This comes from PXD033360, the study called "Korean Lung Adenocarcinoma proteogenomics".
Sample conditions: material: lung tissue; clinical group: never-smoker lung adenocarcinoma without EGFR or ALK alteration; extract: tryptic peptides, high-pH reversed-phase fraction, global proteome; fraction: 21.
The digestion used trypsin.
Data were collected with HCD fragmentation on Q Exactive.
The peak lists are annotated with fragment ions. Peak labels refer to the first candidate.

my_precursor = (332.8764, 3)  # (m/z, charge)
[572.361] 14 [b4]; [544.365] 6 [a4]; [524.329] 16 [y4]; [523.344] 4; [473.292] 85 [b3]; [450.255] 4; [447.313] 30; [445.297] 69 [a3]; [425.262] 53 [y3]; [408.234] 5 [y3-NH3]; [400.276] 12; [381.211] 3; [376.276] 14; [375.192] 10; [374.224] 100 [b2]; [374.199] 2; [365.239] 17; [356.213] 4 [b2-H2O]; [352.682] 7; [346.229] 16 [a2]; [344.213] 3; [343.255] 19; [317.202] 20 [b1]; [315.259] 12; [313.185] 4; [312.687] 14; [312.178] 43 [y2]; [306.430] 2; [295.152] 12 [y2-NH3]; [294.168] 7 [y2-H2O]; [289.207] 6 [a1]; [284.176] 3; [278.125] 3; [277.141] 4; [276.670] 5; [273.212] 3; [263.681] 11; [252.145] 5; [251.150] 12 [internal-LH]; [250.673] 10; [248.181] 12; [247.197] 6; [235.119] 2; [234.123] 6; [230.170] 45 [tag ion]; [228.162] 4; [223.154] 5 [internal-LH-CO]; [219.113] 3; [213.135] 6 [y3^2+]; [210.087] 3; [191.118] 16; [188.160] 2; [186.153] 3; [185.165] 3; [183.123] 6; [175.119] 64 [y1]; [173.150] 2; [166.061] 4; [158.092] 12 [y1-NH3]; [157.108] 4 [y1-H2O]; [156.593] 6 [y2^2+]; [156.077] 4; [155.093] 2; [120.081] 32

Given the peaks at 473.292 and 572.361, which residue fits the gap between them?
The match is valine (V): gap 99.069, residue mass 99.068.

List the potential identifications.
(+229.16)-SGVVLHR (prob. 99%)

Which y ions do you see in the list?
y1, y2, y3 and y4.